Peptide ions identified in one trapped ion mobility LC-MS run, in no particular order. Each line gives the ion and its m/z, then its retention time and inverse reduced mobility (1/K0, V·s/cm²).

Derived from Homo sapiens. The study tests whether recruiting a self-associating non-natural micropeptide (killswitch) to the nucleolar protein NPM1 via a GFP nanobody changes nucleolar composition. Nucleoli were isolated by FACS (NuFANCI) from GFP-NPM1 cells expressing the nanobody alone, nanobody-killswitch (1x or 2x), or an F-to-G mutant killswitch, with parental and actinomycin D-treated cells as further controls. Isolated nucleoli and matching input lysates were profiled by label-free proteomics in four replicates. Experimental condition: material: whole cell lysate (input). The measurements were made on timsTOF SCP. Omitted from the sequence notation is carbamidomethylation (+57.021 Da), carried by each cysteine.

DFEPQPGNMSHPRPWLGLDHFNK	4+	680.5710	38.6	0.890
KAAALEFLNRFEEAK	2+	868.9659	40.7	1.150
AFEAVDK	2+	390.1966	15.3	0.719
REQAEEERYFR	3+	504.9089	15.2	0.809
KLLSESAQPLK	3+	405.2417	20.8	0.726
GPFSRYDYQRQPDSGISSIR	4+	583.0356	28.7	0.870
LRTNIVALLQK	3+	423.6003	38.0	0.725
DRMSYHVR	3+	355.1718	12.5	0.676
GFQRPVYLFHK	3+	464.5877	28.8	0.776
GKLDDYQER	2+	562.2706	12.4	0.888
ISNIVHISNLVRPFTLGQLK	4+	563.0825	49.2	0.861
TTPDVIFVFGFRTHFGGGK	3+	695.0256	50.3	0.909